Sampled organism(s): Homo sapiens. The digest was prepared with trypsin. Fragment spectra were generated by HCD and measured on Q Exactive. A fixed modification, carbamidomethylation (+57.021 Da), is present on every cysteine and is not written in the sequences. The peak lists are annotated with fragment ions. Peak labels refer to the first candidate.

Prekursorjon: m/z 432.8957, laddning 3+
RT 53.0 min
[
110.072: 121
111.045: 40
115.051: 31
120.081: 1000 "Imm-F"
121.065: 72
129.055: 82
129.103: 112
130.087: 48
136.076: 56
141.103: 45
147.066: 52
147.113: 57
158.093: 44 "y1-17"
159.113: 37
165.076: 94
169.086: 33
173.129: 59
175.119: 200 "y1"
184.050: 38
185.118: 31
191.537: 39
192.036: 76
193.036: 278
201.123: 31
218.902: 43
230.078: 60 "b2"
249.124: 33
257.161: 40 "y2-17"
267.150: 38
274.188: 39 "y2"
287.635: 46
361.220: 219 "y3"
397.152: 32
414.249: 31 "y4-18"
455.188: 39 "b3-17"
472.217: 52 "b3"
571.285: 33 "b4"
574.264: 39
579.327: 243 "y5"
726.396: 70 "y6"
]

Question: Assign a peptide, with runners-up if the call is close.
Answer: NDK[GG]VFFASVR - high, 99%

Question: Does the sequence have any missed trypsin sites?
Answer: The peptide contains none.

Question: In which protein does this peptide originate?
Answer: TRAF2 and NCK-interacting protein kinase (TNIK, Q9UKE5), residues 1331 to 1340; it is shared, with other genes numbering 2.